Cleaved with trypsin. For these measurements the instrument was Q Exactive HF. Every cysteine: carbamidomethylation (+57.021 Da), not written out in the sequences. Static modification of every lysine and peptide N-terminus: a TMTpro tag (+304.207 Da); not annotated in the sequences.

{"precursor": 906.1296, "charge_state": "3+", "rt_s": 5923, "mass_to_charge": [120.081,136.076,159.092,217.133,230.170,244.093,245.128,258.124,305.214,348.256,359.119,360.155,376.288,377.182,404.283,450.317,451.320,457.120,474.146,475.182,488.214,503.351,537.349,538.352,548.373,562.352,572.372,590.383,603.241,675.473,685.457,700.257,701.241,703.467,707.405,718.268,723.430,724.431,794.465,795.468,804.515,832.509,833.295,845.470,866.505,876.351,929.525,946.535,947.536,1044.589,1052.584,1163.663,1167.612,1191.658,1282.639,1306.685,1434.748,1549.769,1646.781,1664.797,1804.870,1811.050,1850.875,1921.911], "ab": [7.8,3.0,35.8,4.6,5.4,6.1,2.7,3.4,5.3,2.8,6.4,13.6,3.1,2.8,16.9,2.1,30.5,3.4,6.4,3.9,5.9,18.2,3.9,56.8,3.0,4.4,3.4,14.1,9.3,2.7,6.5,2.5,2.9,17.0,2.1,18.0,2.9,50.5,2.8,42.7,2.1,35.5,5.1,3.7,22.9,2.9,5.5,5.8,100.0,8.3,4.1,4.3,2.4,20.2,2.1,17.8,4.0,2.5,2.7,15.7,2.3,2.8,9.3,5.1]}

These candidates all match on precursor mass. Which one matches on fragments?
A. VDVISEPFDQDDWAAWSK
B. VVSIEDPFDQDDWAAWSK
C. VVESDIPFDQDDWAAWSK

Choice B, VVSIEDPFDQDDWAAWSK. For the b and y ions, the match counts are 18 for A, 22 for B and 19 for C.

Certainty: 99%
Peak assignments:
Imm-F 120.081
Imm-W 159.092
int PF-CO 217.133
int DQ 244.093
int PF 245.128
int WA 258.124
intact tag 305.214
int DQD 359.119
int DPF 360.155
a(1) 376.288
b(1) 404.283
y(1) 451.320
int DQDD 474.146
int DPFD 475.182
int PFDQ 488.214
b(2) 503.351
y(2) 538.352
b(3)-H2O 572.372
b(3) 590.383
int PFDQD 603.241
a(4) 675.473
b(4)-H2O 685.457
b(4) 703.467
y(3)-NH3 707.405
int PFDQDD 718.268
y(3) 724.431
y(4) 795.468
a(5) 804.515
b(5) 832.509
y(5) 866.505
b(6)-H2O 929.525
b(6) 947.536
b(7) 1044.589
y(6) 1052.584
a(8) 1163.663
y(7) 1167.612
b(8) 1191.658
y(8) 1282.639
b(9) 1306.685
b(10) 1434.748
b(11) 1549.769
b(12)-H2O 1646.781
b(12) 1664.797
b(13) 1850.875
b(14) 1921.911